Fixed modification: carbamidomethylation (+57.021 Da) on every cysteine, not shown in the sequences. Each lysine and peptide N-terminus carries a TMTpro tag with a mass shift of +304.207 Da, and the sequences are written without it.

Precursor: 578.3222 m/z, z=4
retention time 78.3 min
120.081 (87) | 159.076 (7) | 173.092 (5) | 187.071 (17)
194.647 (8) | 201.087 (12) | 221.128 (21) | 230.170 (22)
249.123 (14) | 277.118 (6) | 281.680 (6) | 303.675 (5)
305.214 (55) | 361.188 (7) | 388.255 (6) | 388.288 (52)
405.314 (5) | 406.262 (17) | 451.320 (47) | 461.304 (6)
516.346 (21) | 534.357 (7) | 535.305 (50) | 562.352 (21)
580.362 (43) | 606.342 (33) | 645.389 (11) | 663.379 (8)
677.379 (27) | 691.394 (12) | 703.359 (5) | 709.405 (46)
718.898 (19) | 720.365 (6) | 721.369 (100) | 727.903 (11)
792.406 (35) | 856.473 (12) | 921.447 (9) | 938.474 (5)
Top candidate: TEADAEKTFEEK (confident, 99%)
Modifications: only the fixed ones
Calculated mass: 2309.2572 Da
Mass error: +1.1 ppm
Cleavages seen: 11 of 11
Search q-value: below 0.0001
Order not shown by the fragments: none
Ion assignments:
120.081 (87) "immonium F" | 159.076 (7) "AD-CO internal" | 173.092 (5) "EA-CO internal" | 187.071 (17) "AD internal"
194.647 (8) "none" | 201.087 (12) "EA internal" | 221.128 (21) "TF-CO internal" | 230.170 (22) "none"
249.123 (14) "TF internal" | 277.118 (6) "FE internal" | 281.680 (6) "y2-H2O^2" | 303.675 (5) "none"
305.214 (55) "tag ion" | 361.188 (7) "none" | 388.255 (6) "none" | 388.288 (52) "none"
405.314 (5) "none" | 406.262 (17) "b1" | 451.320 (47) "y1" | 461.304 (6) "none"
516.346 (21) "KT-H2O internal" | 534.357 (7) "KT internal" | 535.305 (50) "b2" | 562.352 (21) "y2-H2O"
580.362 (43) "y2" | 606.342 (33) "b3" | 645.389 (11) "none" | 663.379 (8) "none"
677.379 (27) "b7^2" | 691.394 (12) "y3-H2O" | 703.359 (5) "b4-H2O" | 709.405 (46) "y3"
718.898 (19) "b8-H2O^2" | 720.365 (6) "none" | 721.369 (100) "b4" | 727.903 (11) "b8^2"
792.406 (35) "b5" | 856.473 (12) "y4" | 921.447 (9) "b6" | 938.474 (5) "none"

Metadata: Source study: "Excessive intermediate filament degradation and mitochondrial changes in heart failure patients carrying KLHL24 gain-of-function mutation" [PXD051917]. Sample source (organism): Homo sapiens. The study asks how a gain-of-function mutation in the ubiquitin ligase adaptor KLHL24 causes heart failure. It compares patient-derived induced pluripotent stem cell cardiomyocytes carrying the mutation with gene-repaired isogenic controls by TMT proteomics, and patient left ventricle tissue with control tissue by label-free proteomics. Proteins were proteolysed with trypsin. Instrument: Orbitrap Exploris 480; fragmentation: HCD.